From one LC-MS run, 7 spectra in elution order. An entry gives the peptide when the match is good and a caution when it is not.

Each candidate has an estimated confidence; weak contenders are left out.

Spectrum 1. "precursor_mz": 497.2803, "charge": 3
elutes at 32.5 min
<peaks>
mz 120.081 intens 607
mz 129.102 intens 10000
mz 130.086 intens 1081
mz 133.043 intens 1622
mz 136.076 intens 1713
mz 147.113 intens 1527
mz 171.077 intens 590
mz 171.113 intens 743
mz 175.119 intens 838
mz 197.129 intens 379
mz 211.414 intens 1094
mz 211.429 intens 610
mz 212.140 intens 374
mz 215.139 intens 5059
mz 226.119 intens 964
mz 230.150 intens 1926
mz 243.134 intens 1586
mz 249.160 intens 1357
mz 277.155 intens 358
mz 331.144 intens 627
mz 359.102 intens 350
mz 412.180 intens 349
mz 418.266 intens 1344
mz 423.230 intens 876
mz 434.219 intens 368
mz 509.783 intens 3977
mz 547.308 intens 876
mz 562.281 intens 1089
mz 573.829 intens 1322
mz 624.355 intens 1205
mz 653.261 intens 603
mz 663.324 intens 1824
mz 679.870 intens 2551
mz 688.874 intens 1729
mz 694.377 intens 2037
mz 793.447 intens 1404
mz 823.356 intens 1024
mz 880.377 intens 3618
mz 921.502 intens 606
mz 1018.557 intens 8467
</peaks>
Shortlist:
- LETKPQVFETGIK - very strong
Theoretical neutral mass: 1488.8188 Da | Explained intensity: 72% | Cleavages seen: 10 of 12 | Measured neutral mass: 1488.819 Da
Fragment matches: y1-H2O = 129.102 | y9 = 1018.557 | a2 = 215.139 | y9 2+ = 509.783 | y12-H2O 2+ = 679.870 | y6 = 694.377 | internal-TK = 230.150 | y12 2+ = 688.874 | b2 = 243.134 | y1 = 147.113 | y7 = 793.447 | y4 = 418.266 | y10 2+ = 573.829 | y11 2+ = 624.355 | y1-NH3 = 130.086 | internal-PQ = 226.119 | y5 = 547.308 | internal-GI = 171.113 | imm(F) = 120.081 | y8 = 921.502 | internal-TK-H2O = 212.140

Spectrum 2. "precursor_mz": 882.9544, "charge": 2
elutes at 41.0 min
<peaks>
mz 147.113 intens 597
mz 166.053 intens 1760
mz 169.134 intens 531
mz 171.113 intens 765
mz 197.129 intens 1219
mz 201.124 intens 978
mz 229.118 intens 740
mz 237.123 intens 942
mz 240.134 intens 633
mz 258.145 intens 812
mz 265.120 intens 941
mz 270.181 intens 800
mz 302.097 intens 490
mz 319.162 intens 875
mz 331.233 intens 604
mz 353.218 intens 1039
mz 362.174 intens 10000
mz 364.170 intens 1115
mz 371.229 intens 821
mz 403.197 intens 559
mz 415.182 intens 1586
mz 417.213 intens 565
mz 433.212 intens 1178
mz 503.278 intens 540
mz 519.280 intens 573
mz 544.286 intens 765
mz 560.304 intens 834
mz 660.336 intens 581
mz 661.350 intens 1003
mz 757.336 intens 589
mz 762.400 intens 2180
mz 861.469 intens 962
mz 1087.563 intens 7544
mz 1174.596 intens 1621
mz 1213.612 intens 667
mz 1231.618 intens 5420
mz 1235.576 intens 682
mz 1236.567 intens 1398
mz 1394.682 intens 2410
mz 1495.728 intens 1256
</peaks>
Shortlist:
- IGVTYGSPEVTTGGN(+0.98)ALK - moderate
Measured neutral mass: 1763.894 Da
Fragment matches: y11 = 1087.563 | y13 = 1231.618 | y14 = 1394.682 | y8 = 762.400 | y12 = 1174.596 | y15 = 1495.728 | b4-H2O = 353.218 | y7 = 661.350 | internal-VT = 201.124 | y9 = 861.469 | internal-TY-CO = 237.123 | internal-TY = 265.120 | y6 = 560.304 | b4 = 371.229 | internal-GVT = 258.145 | b3 = 270.181 | y11 2+ = 544.286 | b2 = 171.113 | internal-EV = 229.118 | y13-H2O = 1213.612 | internal-GVT-H2O = 240.134 | y3 = 331.233 | y1 = 147.113 | b7-H2O = 660.336 | y5 = 503.278

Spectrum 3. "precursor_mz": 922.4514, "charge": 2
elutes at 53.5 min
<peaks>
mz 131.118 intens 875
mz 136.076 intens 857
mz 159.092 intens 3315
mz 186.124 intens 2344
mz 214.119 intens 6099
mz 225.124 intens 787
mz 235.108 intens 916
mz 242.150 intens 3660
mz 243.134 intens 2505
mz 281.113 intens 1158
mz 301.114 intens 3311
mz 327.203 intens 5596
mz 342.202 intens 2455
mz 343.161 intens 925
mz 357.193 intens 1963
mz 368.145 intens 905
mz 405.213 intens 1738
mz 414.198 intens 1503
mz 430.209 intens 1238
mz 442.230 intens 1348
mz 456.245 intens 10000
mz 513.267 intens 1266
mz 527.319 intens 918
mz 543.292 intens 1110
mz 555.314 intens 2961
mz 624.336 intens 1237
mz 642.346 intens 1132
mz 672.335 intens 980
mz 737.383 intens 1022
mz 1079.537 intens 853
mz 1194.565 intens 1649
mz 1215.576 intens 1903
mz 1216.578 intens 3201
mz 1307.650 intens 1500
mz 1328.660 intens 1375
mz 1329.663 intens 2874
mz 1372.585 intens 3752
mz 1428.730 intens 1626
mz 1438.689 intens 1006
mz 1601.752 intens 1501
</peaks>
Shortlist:
- IQYMLDNDLGEYAGLK at M+1 - strong
Theoretical neutral mass: 1841.8870 Da | Explained intensity: 17% | Cleavages seen: 6 of 15 | Measured neutral mass: 1842.888 Da (M+1 peak)
Fragment matches: b2 = 242.150 | b3 = 405.213 | y11 = 1194.565 | y14 = 1601.752 | y12 = 1307.650 | y7 = 737.383 | y13 = 1438.689 | imm(Y) = 136.076 | y10 = 1079.537 | b2-NH3 = 225.124

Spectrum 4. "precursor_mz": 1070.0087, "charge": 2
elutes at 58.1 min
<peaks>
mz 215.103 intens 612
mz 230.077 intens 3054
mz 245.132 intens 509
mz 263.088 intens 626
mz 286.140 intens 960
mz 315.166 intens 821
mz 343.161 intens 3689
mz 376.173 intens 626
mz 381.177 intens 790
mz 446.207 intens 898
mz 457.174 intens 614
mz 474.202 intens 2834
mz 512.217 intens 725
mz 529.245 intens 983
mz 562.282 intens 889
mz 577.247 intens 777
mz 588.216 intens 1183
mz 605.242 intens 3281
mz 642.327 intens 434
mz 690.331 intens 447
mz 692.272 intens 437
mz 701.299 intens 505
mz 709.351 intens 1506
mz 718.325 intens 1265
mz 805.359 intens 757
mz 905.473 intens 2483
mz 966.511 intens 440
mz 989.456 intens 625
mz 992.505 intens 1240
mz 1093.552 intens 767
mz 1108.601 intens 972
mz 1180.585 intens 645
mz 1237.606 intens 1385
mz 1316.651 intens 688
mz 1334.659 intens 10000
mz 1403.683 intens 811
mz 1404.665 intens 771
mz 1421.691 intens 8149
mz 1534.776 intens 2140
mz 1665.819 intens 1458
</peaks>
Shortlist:
- NN(+0.98)IMMISPGSTSPVFTDQAK - strong
Theoretical neutral mass: 2138.0024 Da | Explained intensity: 90% | Cleavages seen: 13 of 19 | Measured neutral mass: 2138.003 Da
Fragment matches: y13 = 1334.659 | y14 = 1421.691 | b3 = 343.161 | b5 = 605.242 | b2 = 230.077 | b4 = 474.202 | y8 = 905.473 | y15 = 1534.776 | y6 = 709.351 | y16 = 1665.819 | y12 = 1237.606 | b6 = 718.325 | y9 = 992.505 | b5-NH3 = 588.216 | internal-TSP = 286.140 | a4 = 446.207 | y5 = 562.282 | a3 = 315.166 | y14-H2O = 1403.683 | a5 = 577.247 | y14-NH3 = 1404.665 | y10 = 1093.552 | b7 = 805.359 | y13-H2O = 1316.651 | y11 = 1180.585 | internal-MM = 263.088 | internal-IMM = 376.173 | b4-NH3 = 457.174 | internal-IM = 245.132 | b6-NH3 = 701.299 | a6 = 690.331

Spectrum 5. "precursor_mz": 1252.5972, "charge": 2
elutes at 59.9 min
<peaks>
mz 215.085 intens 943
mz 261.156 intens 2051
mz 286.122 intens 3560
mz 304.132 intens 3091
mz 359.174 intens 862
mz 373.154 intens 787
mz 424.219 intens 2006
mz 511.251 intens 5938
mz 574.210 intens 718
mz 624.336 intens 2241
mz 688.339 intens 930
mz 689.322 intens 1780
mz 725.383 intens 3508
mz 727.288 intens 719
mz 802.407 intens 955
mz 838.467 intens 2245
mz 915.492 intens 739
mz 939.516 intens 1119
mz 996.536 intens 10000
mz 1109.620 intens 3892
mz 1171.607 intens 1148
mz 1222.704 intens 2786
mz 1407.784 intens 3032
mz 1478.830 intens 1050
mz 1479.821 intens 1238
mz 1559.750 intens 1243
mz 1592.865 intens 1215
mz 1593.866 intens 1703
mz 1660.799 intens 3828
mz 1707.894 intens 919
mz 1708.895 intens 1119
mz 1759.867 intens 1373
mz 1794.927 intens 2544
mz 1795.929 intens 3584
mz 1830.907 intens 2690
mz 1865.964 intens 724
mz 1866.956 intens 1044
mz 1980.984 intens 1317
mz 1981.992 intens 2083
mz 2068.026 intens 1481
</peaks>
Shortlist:
- MTAMSN(+0.98)ASDNAGQLIGTLTLSYNK at M+2 - strong
Theoretical neutral mass: 2501.1778 Da | Explained intensity: 79% | Cleavages seen: 19 of 23 | Measured neutral mass: 2503.180 Da (M+2 peak)
Fragment matches: y9 = 996.536 | y4 = 511.251 | y10 = 1109.620 | y17 iso1 = 1795.929 | b3-H2O = 286.122 | y6 = 725.383 | b3 = 304.132 | y13 = 1407.784 | y11 = 1222.704 | y17 = 1794.927 | y7 = 838.467 | y5 = 624.336 | y19 iso1 = 1981.992 | y2 = 261.156 | y3 = 424.219 | y15 iso1 = 1593.866 | y20 = 2068.026 | y19 = 1980.984 | y14 iso1 = 1479.821 | y15 = 1592.865 | y8 = 939.516 | y16 iso1 = 1708.895 | y14 = 1478.830 | y18 iso1 = 1866.956 | b2-H2O = 215.085 | y16 = 1707.894 | y18 = 1865.964

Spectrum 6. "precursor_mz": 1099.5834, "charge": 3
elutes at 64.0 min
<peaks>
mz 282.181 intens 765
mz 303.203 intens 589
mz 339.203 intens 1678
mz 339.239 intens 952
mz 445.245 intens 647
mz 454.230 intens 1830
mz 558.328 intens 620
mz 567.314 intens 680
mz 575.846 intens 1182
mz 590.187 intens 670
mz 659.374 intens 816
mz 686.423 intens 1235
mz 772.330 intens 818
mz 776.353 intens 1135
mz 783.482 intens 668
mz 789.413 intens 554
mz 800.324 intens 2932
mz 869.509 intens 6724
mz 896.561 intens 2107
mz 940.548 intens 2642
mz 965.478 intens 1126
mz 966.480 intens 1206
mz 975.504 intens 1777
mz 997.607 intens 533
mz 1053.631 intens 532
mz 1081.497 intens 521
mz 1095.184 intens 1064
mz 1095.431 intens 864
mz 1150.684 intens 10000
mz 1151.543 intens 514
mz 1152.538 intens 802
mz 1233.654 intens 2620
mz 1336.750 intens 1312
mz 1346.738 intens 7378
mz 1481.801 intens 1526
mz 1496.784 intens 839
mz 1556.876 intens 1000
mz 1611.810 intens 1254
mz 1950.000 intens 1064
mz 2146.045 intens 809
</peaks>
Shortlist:
- SFDTPLKPYLAIPIQDC(+57.02)GEPLAPINLEGVK at M+1 - strong
Theoretical neutral mass: 3294.7210 Da | Explained intensity: 73% | Cleavages seen: 13 of 29 | Measured neutral mass: 3295.728 Da (M+1 peak)
Fragment matches: y11 = 1150.684 | b12 = 1346.738 | y8 = 869.509 | y9 = 940.548 | b11 = 1233.654 | internal-PIQD = 454.230 | y18 2+ = 975.504 | internal-PIQ = 339.203 | y13 = 1336.750 | y15 = 1611.810 | y11 2+ = 575.846 | y18 = 1950.000 | b14 = 1556.876 | internal-PLK = 339.239 | y14 = 1496.784 | y6 = 659.374 | b19 = 2146.045 | internal-AIP = 282.181 | internal-PINLE = 567.314 | internal-PYLA = 445.245 | internal-PYLAI = 558.328 | y3 = 303.203 | b7 = 789.413 | y10 = 1053.631

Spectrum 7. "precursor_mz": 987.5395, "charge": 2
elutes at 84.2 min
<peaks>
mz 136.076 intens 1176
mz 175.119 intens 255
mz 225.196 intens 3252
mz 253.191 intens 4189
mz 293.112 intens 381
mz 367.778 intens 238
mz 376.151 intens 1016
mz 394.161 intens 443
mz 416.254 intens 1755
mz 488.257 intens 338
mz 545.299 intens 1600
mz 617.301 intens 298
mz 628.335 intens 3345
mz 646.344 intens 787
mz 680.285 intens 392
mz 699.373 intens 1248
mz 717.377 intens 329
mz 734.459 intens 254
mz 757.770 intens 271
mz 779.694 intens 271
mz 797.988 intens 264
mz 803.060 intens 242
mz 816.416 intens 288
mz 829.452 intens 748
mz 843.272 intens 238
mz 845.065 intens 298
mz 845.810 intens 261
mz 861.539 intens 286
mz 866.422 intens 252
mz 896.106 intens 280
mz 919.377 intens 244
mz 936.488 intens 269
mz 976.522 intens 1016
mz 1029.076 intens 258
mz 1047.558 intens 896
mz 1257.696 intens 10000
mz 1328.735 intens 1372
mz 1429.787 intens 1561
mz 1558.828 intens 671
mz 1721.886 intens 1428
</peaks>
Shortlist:
- (+26.02)-LLYETAPLAFLVEQAGGR - strong
Theoretical neutral mass: 1973.0622 Da | Explained intensity: 89% | Cleavages seen: 11 of 17 | Measured neutral mass: 1973.064 Da
Fragment matches: y12 = 1257.696 | b2 = 253.191 | b5-H2O = 628.335 | a2 = 225.196 | b3 = 416.254 | b4 = 545.299 | y14 = 1429.787 | y16 = 1721.886 | y13 = 1328.735 | b6-H2O = 699.373 | imm(Y) = 136.076 | internal-YET-H2O = 376.151 | y9 = 976.522 | y10 = 1047.558 | b5 = 646.344 | y8 = 829.452 | y15 = 1558.828 | internal-YET = 394.161 | internal-YE = 293.112 | y5 = 488.257 | b6 = 717.377 | y6 = 617.301 | y1 = 175.119

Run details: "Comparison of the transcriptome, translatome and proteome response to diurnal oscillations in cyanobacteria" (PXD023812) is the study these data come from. Origin (species): Synechocystis sp. PCC 6803 substr. GT-I. The study asks why oscillating transcription under day-night cycles does not translate into oscillating protein levels in cyanobacteria. Synechocystis sp. PCC 6803 was grown in a turbidostat photobioreactor under an artificial sinusoidal day-night light regime and sampled at five diurnal time points in duplicate. The runs are the shotgun proteomics layer of a transcriptome, translatome and proteome comparison. Sample conditions: strain: PCC 6803 substrain GT-I; material: cells; medium: BG-11; setting: turbidostat photobioreactor, artificial day-night light regime, 7% CO2. Cleavage enzyme: trypsin. Tandem mass spectra were obtained on Q Exactive HF by means of HCD fragmentation.